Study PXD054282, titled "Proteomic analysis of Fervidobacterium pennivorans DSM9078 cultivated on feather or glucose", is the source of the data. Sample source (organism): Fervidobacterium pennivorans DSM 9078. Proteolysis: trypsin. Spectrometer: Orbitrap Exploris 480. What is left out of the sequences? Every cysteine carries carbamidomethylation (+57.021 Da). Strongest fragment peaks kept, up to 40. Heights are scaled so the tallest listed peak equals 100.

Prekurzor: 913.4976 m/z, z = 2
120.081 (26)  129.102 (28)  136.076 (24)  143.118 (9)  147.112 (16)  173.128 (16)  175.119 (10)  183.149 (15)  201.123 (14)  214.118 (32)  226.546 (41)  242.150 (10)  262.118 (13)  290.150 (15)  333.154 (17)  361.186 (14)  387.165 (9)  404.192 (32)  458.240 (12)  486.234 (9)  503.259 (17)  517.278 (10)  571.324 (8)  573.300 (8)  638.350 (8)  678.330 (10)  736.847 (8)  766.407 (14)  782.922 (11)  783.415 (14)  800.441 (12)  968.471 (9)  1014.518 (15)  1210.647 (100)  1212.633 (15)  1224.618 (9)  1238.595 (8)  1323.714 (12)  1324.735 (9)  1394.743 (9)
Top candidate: VNFAALPVTFGANLYTK [very high]
Theoretical neutral mass: 1824.9774 Da | Precursor error: +1.8 ppm | Measured neutral mass: 1824.981 Da | Residues the ladder does not order: V1-N2, P7-V8, T9-F10, G11-A12, N13-T16
Peak annotations: 120.081 is immonium F; 129.102 is y1-H2O; 136.076 is immonium Y; 147.112 is y1; 173.128 is internal VT-CO; 201.123 is internal VT; 214.118 is b2; 262.118 is internal NF; 290.150 is internal FAA; 333.154 is internal NFA; 361.186 is b3; 404.192 is internal NFAA; 486.234 is b5-NH3; 503.259 is b5; 573.300 is internal PVTFGA; 638.350 is y5; 766.407 is y7; 1014.518 is y9; 1210.647 is y11